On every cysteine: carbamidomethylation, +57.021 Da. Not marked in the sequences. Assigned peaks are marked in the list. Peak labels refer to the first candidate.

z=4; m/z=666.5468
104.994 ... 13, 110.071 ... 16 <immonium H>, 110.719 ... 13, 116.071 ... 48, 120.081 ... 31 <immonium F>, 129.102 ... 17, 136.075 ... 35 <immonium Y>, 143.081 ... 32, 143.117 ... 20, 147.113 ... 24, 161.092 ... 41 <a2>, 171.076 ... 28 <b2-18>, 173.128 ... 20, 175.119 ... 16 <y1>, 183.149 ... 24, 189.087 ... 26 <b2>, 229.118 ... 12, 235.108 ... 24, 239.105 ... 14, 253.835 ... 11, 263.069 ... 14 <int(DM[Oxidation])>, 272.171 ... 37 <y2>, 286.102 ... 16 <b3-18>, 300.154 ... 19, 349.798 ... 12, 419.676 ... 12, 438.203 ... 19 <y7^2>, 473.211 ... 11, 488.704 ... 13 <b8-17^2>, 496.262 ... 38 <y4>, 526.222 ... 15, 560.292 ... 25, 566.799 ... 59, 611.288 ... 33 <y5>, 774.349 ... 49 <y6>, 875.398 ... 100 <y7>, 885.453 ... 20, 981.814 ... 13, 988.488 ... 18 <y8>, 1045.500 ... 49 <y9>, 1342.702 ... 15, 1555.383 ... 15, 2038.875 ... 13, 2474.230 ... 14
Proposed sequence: STDFQERESYDM[Oxidation]LGITYDSHPR
Confidence: fairly high
Close rivals: none found
PTMs: oxidation on M12
Elemental formula: C113H167N31O42S
Monoisotopic mass: 2662.1606 Da
Precursor mass error: -0.9 ppm
Intensity explained: 53%
Cleavages seen: 9 of 21
Protein match: NAD(P)H-quinone oxidoreductase subunit J, chloroplastic (ndhJ, P56754)
Position in protein: 106-127
Residues whose order the peaks leave open: S1-T2, D3-L13, S19-H20

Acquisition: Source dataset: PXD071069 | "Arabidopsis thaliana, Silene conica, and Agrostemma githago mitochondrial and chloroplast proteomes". The study asks how loss of mitochondrial tRNA and ribosomal protein genes has reshaped the mitochondrial translation machinery, by comparing proteomes of purified mitochondria, purified chloroplasts and total leaf tissue across flowering plants with different mitochondrial gene content. Two biological replicates were taken per species and sample type. This subset holds the Arabidopsis thaliana purified chloroplast replicates. Sample details: organism: Arabidopsis thaliana; strain: Col-0; material: purified chloroplasts from rosette leaves; time: about 9 weeks after sowing; medium: potting mix, short day (10 h light); extract: PreOmics iST lysis, S-trap tryptic digest. Proteolytic enzyme: trypsin. The spectra come from Q Exactive HF, and fragmentation was by HCD.